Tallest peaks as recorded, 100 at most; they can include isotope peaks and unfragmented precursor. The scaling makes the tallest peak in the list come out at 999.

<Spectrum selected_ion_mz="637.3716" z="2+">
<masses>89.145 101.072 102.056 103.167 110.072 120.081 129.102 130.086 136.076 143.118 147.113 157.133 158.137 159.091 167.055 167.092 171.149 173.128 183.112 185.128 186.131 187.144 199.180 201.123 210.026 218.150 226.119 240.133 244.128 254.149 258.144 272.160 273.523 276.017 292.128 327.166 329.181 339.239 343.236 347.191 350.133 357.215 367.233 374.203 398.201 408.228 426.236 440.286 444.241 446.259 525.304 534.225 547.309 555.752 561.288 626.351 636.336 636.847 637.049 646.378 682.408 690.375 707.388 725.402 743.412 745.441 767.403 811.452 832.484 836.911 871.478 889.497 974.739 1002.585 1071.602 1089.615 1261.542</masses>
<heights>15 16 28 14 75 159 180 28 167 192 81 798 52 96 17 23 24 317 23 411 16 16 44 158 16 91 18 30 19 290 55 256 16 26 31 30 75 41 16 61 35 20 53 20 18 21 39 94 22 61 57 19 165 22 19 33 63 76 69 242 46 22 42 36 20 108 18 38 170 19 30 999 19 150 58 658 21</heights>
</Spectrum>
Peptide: AISLGSVVTVEAK - 0.99
PTMs: none
Calculated mass: 1272.7289 Da
Precursor mass error: -0.2 ppm
Bond coverage: 11 of 12
Precursor neutral mass: 1272.729 Da
Fragment assignments:
mz,ion
147.113,y1
218.150,y2
347.191,y3
446.259,y4
547.309,y5
646.378,y6
745.441,y7
832.484,y8
889.497,y9
1002.585,y10
1089.615,y11
185.128,b2
272.160,b3
129.102,y1-H2O
130.086,y1-NH3
201.123,y2-NH3
329.181,y3-H2O
408.228,y8-NH3++
1071.602,y11-H2O
254.149,b3-H2O
367.233,b4-H2O
157.133,a2
226.119,int. GSV-H2O
240.133,int. SLG-H2O
244.128,int. GSV
258.144,int. SLG
357.215,int. LGSV
102.056,imm E
158.137,a2 isotope
186.131,b2 isotope

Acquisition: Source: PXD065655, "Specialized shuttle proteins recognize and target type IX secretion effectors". Sample organism: Flavobacterium johnsoniae. Conditions of this sample: strain: CJ1827 (streptomycin-resistant derivative of ATCC 17061); material: cell lysate; medium: Casitone Yeast Extract (CYE); extract: anti-GFP co-immunoprecipitation after DSSO cross-linking. Protein digestion was performed with trypsin. Spectra were acquired on Q Exactive Plus. Processing: isotope clusters collapsed and converted to charge 1; other peaks left as measured.